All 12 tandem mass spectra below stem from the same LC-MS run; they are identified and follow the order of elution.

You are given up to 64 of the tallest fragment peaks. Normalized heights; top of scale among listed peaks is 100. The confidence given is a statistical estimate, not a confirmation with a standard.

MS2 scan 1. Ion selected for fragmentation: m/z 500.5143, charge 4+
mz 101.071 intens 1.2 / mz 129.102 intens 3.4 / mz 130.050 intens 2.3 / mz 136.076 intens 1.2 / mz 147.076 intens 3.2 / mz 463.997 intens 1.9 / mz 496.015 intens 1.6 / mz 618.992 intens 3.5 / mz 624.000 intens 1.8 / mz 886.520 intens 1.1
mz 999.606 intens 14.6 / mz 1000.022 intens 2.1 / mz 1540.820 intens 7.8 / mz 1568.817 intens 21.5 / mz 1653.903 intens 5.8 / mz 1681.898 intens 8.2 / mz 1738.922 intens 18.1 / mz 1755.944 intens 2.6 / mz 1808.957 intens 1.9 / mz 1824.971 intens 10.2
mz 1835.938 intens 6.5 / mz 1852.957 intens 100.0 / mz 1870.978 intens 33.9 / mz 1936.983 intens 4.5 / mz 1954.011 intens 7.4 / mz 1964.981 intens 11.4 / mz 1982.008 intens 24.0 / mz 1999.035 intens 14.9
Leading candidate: RLPSYRSWRTQHIGNQ 0.90
Molecular formula: C87H135N31O24
Monoisotopic mass: 1998.0296 Da
Backbone bonds with an ion: 4 of 15
Order not fixed by the main ion series: R1-H12
Assignments:
imm Q 101.07
y1-17 130.05
imm Y 136.08
y1 147.08
precursor-18^4+ 496.02
precursor^2+ 1000.02
a12 1540.82
b12 1568.82
a13 1653.90
b13 1681.90
b14 1738.92
a15 1824.97
b15-17 1835.94
b15 1852.96
precursor 1999.04

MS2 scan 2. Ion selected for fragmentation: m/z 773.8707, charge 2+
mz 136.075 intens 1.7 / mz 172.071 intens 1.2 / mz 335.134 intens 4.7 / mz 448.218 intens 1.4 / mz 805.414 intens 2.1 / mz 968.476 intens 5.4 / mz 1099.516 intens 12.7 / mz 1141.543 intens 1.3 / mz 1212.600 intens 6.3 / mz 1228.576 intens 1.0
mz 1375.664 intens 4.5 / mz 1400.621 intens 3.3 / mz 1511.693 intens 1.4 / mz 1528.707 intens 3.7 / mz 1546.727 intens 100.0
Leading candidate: GNYIMYARATSGDK 0.99
Molecular formula: C66H103N19O22S
Monoisotopic mass: 1545.7246 Da
Backbone bonds with an ion: 8 of 13
Order not fixed by the main ion series: G1-N2, A7-T10, G12-D13
Assignments:
imm Y 136.08
b2 172.07
b3 335.13
b4 448.22
y8 805.41
y9 968.48
y10 1099.52
b10 1141.54
y11 1212.60
b11 1228.58
y12 1375.66
b13 1400.62
precursor 1546.73

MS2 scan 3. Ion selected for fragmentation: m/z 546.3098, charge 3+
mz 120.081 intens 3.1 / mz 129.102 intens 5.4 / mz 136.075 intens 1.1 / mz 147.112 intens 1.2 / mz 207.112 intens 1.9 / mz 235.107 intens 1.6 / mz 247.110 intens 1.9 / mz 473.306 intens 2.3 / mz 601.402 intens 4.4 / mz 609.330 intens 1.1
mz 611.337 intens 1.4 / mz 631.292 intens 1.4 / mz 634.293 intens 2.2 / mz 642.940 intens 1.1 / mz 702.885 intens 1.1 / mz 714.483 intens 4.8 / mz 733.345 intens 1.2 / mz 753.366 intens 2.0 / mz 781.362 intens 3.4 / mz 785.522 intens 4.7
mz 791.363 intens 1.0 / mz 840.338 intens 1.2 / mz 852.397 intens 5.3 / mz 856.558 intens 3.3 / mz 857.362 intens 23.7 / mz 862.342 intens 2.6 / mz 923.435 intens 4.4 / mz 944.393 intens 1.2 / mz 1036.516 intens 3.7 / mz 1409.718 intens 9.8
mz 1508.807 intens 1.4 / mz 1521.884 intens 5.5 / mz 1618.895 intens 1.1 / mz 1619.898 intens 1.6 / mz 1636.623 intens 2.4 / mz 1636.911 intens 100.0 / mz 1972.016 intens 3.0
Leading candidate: DGRFASFAAIKINVK 0.99
Molecular formula: C75H121N21O20
Monoisotopic mass: 1635.9097 Da
Backbone bonds with an ion: 8 of 14
Order not fixed by the main ion series: G2-S6, I12-V14
Assignments:
imm F 120.08
y1-18 129.10
y1 147.11
y4 473.31
y5 601.40
b6 634.29
y6 714.48
a7 753.37
b7 781.36
y7 785.52
b8 852.40
y8 856.56
b9 923.44
b10 1036.52
y14 1521.88
precursor 1636.91

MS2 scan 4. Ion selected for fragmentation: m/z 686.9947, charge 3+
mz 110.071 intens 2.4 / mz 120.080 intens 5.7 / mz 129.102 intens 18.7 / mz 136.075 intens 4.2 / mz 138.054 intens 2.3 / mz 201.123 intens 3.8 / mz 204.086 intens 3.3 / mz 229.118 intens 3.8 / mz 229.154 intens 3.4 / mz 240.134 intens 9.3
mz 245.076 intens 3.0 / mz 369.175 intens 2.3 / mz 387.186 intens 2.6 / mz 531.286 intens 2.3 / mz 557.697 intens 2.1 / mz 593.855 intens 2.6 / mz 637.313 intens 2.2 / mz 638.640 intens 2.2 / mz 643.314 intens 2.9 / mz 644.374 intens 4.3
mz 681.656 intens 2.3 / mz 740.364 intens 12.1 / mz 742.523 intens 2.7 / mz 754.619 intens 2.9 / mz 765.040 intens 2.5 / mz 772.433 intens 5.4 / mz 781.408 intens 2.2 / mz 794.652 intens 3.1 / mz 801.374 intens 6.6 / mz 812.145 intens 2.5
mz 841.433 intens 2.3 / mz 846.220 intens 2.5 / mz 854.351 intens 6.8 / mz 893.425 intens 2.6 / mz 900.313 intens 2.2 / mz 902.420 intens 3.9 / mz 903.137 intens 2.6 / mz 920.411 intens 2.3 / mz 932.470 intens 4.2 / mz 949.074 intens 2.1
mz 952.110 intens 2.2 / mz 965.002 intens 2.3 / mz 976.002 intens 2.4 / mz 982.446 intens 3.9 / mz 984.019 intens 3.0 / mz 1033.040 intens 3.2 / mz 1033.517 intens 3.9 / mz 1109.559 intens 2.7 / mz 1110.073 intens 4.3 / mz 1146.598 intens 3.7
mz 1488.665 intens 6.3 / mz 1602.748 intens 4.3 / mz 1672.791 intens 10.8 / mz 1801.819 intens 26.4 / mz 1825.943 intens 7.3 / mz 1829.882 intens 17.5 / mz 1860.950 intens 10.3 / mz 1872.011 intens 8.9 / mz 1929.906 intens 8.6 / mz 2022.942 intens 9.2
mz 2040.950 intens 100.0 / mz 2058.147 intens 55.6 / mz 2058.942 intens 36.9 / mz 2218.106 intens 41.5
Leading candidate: EKEAIEVFMKNSFKDED 0.99
Molecular formula: C90H139N21O32S
Monoisotopic mass: 2057.9616 Da
Backbone bonds with an ion: 8 of 16
Order not fixed by the main ion series: E6-M9, N11-K14, D15-D17
Assignments:
imm F 120.08
b2-18 240.13
y2-18 245.08
b3-18 369.18
b3 387.19
b7-18 781.41
y13^2+ 801.37
b14^2+ 841.43
y7 854.35
y8 982.45
y12 1488.67
y14 1672.79
y15 1801.82
y16 1929.91
Apparently also in the isolation window: YQQQGRLDKLTVTSQNLQLENLR, 4+, precursor 687.12. Ions: y4 531.29, y5 644.37, y6 772.43, b16 1860.95, y16 1872.01

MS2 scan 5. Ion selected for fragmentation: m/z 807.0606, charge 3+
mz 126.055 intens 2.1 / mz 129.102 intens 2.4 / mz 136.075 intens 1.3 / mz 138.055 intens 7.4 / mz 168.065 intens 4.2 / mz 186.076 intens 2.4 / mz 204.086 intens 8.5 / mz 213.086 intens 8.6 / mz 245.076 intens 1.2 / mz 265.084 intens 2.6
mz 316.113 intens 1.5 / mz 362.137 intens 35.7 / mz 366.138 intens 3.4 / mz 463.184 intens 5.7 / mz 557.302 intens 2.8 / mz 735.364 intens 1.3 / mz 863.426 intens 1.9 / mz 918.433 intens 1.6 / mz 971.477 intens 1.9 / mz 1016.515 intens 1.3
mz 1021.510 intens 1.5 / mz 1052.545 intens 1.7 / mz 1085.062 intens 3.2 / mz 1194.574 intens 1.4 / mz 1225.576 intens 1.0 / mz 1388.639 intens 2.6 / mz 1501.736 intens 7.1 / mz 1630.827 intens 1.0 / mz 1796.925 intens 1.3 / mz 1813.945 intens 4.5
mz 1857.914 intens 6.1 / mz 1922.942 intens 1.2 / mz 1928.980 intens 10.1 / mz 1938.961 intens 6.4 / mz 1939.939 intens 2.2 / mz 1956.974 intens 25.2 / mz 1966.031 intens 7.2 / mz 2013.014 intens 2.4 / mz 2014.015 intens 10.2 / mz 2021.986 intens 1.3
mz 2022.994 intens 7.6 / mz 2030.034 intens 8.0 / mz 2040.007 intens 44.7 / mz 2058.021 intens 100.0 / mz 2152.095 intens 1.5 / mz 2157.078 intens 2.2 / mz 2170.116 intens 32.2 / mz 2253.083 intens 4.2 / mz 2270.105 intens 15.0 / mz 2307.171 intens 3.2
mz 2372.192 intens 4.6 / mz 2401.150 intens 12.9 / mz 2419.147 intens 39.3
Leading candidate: EDAYKKQFSQYIKNNVTPDM 0.99
Molecular formula: C107H163N27O35S
Monoisotopic mass: 2418.1526 Da
Backbone bonds with an ion: 12 of 19
Order not fixed by the main ion series: E1-D2, Y4-K6, F8-Q10, K13-N15
Assignments:
imm Y 136.08
internal PD 213.09
b2 245.08
y2 265.08
b3 316.11
y3 362.14
y4 463.18
b6 735.36
b7 863.43
y8 918.43
y10 1194.57
b10 1225.58
b11 1388.64
b12 1501.74
b15 1857.91
a16 1928.98
b16-18 1938.96
b16-17 1939.94
b16 1956.97
a17 2030.03
b17-18 2040.01
b17 2058.02
y18-18 2157.08
b19-17 2253.08
b19 2270.11
precursor 2419.15

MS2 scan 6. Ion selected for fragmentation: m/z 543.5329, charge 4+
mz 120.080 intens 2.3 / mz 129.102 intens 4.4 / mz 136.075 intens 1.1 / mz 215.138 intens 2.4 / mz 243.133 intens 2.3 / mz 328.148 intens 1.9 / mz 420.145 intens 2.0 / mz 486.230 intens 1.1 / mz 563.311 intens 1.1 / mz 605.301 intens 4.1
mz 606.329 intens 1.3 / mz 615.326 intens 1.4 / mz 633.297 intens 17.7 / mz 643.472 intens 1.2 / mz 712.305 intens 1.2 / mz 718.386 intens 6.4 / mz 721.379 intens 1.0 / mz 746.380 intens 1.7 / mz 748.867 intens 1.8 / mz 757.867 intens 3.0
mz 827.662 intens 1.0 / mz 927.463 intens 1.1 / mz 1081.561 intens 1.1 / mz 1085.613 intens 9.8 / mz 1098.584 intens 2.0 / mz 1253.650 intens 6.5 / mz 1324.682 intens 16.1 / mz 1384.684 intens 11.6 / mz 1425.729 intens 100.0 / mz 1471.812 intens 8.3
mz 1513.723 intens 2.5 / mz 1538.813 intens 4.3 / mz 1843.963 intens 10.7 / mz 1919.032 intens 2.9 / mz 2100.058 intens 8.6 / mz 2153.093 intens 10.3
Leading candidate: AGDKNFITAEELRRELPPD 0.90
Molecular formula: C94H151N27O32
Monoisotopic mass: 2170.1018 Da
Backbone bonds with an ion: 7 of 18
Order not fixed by the main ion series: G2-N5, E10-L16, P17-D19
Assignments:
imm F 120.08
internal IT 215.14
internal EL 243.13
y3 328.15
b5 486.23
a6 605.30
b16^3+ 615.33
b6 633.30
a7 718.39
b7 746.38
y10 1253.65
y11 1324.68
y12 1425.73
y13 1538.81
b16 1843.96
y18 2100.06

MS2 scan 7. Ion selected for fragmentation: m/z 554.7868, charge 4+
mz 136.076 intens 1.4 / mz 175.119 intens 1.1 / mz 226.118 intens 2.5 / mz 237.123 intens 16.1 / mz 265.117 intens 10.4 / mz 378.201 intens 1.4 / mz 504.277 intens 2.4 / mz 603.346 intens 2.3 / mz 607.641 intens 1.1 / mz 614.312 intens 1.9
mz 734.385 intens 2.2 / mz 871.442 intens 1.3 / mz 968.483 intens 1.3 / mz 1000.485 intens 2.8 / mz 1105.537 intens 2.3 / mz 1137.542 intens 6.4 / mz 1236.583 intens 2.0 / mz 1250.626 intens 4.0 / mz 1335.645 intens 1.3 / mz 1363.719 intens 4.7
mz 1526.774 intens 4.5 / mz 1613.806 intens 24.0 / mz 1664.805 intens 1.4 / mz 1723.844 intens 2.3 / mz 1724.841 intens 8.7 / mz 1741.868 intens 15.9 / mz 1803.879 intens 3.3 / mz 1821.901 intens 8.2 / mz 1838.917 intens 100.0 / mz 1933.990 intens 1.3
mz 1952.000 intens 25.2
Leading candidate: TYLPQSYLIHEHMVITDR 0.99
Molecular formula: C100H154N26O29S
Monoisotopic mass: 2215.1096 Da
Backbone bonds with an ion: 13 of 17
Order not fixed by the main ion series: T1-Y2, Q5-S6, I15-D17
Assignments:
imm Y 136.08
y1 175.12
internal PQ 226.12
a2 237.12
b2 265.12
b3 378.20
y4 504.28
y5 603.35
y6 734.39
y7 871.44
y8 1000.49
y9 1137.54
y10 1250.63
y11 1363.72
y12 1526.77
y14-18 1723.84
y14-17 1724.84
y14 1741.87
y15-17 1821.90
y15 1838.92
y16-18 1933.99
y16 1952.00

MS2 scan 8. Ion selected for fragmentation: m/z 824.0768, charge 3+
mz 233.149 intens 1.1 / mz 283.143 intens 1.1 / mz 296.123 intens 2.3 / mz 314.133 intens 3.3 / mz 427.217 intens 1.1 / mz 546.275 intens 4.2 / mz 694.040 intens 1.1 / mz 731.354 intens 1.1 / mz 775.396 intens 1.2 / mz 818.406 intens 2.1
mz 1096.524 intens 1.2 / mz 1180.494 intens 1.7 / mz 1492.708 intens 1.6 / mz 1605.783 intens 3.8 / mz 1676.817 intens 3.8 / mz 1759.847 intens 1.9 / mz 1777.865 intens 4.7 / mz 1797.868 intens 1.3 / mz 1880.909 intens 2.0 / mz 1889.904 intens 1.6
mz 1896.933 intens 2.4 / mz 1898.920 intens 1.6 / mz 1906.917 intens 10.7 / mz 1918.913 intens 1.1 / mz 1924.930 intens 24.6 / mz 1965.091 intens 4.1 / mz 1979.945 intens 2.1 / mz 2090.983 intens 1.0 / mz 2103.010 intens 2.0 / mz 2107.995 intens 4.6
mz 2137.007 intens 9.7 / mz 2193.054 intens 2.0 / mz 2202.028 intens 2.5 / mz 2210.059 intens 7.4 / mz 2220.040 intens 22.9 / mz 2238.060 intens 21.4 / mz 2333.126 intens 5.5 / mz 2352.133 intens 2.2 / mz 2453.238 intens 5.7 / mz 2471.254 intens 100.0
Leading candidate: NPTKDGDDAHEAKLIATFPDTLT 0.90
Molecular formula: C107H168N28O39
Monoisotopic mass: 2469.2023 Da
Backbone bonds with an ion: 7 of 22
Order not fixed by the main ion series: N1-L14, P19-D20, L22-T23
Assignments:
y2 233.15
b3-17 296.12
internal PDT 314.13
internal PDTL 427.22
y5 546.28
b14 1492.71
b15 1605.78
b16 1676.82
b17-18 1759.85
b17 1777.87
y18-18 1896.93
b18-18 1906.92
b18 1924.93
b20 2137.01
a21 2210.06
b21-18 2220.04
b21 2238.06
b22-18 2333.13

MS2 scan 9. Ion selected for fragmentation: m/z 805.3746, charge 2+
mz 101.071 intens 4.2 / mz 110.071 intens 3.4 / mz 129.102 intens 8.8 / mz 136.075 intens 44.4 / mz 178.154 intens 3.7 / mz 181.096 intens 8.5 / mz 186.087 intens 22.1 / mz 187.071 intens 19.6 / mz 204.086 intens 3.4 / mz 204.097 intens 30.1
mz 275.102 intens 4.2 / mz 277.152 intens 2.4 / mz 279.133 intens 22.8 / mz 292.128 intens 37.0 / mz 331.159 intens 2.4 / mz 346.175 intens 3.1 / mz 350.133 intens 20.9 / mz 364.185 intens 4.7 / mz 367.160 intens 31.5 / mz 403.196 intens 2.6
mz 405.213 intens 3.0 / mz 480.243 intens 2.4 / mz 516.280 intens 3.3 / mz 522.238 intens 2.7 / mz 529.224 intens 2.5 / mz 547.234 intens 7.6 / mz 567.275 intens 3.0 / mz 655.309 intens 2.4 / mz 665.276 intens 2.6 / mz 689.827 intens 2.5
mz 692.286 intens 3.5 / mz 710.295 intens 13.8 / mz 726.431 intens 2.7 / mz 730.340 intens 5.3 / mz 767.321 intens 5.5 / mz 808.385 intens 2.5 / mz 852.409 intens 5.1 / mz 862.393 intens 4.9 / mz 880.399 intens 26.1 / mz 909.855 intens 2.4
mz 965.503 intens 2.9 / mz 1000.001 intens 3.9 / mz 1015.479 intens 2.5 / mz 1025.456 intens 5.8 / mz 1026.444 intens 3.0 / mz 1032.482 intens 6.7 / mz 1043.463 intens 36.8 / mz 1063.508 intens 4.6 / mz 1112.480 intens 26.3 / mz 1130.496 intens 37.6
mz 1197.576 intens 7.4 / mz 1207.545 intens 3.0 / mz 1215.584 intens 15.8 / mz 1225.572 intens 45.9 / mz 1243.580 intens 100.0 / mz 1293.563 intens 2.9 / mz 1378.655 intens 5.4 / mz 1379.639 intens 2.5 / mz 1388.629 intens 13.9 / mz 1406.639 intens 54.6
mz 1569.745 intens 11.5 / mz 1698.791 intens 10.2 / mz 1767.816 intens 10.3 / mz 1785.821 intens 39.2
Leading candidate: SKDSEYGLYSIYQG 0.99
Molecular formula: C72H104N16O26
Monoisotopic mass: 1608.7308 Da
Backbone bonds with an ion: 9 of 13
Order not fixed by the main ion series: S1-D3, S4-E5, Q13-G14
Assignments:
imm Q 101.07
imm Y 136.08
y2-18 186.09
y2-17 187.07
y2 204.10
internal LY 277.15
internal YQ 292.13
b3 331.16
internal LYS-18 346.18
y3-17 350.13
internal LYS 364.19
y3 367.16
internal IYQ 405.21
y4 480.24
b9^2+ 522.24
b5-18 529.22
b5 547.23
y5 567.28
b6-18 692.29
b6 710.30
y6 730.34
b7 767.32
a8 852.41
b8-18 862.39
b8 880.40
b9-18 1025.46
b9-17 1026.44
b9 1043.46
y9 1063.51
b10-18 1112.48
b10 1130.50
a11 1215.58
b11-18 1225.57
b11 1243.58
a12 1378.66
b12-18 1388.63
b12 1406.64

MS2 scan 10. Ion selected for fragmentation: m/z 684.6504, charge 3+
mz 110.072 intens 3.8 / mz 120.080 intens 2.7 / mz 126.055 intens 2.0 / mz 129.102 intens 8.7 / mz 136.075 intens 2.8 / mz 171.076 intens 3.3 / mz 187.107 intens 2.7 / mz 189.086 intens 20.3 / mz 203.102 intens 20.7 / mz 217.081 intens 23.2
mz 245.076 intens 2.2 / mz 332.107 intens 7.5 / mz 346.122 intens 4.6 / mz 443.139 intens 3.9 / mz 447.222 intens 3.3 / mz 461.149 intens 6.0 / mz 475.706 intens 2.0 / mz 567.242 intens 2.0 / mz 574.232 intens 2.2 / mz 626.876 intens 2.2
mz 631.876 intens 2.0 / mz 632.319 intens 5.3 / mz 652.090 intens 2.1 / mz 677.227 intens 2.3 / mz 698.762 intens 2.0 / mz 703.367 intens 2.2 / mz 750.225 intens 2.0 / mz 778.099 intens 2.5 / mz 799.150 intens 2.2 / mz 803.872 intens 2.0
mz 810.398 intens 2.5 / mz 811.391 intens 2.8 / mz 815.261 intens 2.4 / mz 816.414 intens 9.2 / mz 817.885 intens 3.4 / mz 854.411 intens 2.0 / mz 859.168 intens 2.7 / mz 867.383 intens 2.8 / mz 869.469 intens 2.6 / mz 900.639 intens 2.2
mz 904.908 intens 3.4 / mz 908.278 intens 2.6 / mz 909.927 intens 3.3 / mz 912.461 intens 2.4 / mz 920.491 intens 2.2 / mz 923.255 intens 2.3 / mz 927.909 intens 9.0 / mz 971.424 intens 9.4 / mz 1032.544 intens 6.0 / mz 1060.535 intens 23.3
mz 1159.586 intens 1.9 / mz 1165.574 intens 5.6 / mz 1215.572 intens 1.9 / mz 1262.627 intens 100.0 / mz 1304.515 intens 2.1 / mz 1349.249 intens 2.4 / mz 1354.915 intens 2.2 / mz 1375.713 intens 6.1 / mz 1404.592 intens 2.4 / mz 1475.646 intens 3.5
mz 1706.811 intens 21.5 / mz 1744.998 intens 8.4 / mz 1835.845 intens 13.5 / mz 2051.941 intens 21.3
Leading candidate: SEESDEIPPFHSLHPFPS 0.90
Molecular formula: C93H130N22O31
Monoisotopic mass: 2050.9272 Da
Backbone bonds with an ion: 8 of 17
Order not fixed by the main ion series: S1-E2, D5-E6, P9-H14, P15-F16, P17-S18
Assignments:
imm H 110.07
imm F 120.08
a2 189.09
y2 203.10
b2 217.08
internal DE 245.08
internal ESD 332.11
b3 346.12
y4 447.22
internal EESD 461.15
b6 677.23
y14^2+ 810.40
y10 1165.57
y11 1262.63
y12 1375.71
y15 1706.81
y16 1835.85

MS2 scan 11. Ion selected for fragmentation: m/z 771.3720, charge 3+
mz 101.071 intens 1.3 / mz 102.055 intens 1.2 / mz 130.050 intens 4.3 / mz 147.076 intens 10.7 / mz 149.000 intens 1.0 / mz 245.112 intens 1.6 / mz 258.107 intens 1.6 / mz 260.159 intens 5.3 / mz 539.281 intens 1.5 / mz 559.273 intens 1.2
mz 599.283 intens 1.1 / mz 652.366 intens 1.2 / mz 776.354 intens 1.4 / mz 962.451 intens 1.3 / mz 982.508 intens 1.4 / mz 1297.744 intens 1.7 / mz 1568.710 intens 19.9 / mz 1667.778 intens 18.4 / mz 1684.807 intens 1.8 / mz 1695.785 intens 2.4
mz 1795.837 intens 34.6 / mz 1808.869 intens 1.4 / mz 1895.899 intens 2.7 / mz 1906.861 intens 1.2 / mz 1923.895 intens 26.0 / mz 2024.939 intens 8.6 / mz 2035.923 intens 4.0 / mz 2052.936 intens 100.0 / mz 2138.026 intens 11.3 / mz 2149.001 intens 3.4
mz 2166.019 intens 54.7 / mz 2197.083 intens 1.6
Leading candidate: LEDFRDRVYQMDVQQELQ 0.90
Molecular formula: C99H154N28O34S
Monoisotopic mass: 2311.0903 Da
Backbone bonds with an ion: 7 of 17
Order not fixed by the main ion series: L1-D6, R7-D12
Assignments:
imm Q 101.07
imm E 102.06
y1-17 130.05
y1 147.08
internal QE 258.11
y2 260.16
b6 776.35
b15^2+ 962.45
b12 1568.71
b13 1667.78
b14 1795.84
a15 1895.90
b15-17 1906.86
b15 1923.90
a16 2024.94
b16-17 2035.92
b16 2052.94
a17 2138.03
b17-17 2149.00
b17 2166.02

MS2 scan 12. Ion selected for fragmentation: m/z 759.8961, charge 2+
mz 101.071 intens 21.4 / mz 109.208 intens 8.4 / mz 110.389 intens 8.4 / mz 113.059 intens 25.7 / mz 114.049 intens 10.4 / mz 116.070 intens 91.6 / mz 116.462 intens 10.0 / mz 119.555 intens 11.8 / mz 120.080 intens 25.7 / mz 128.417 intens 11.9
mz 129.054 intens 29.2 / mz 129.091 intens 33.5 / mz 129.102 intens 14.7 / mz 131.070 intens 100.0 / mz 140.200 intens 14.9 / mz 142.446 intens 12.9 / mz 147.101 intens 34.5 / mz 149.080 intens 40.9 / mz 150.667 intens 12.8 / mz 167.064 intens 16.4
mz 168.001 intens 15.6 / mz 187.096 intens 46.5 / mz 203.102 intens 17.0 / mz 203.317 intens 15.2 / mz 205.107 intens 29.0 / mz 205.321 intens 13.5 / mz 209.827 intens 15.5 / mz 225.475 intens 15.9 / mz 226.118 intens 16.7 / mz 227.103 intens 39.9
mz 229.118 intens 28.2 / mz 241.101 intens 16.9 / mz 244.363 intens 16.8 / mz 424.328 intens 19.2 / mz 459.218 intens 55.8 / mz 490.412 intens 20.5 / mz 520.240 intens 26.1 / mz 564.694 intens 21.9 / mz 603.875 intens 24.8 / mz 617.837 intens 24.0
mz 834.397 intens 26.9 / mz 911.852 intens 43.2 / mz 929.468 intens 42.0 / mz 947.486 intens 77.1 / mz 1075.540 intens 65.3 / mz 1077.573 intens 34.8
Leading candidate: LDFGSLSNLQVTQP 0.90
Molecular formula: C67H107N17O23
Monoisotopic mass: 1517.7726 Da
Backbone bonds with an ion: 6 of 13
Order not fixed by the main ion series: L1-D2, F3-S5, L6-N8, V11-Q13
Assignments:
imm Q 101.07
y1 116.07
imm F 120.08
y2-18 226.12
y2-17 227.10
b2 229.12
b5 520.24
b8 834.40
b9-18 929.47
b9 947.49
b10 1075.54

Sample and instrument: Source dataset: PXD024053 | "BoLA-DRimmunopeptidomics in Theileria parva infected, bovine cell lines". The biological material was derived from Bos taurus. These are peptides measured without any protease digest.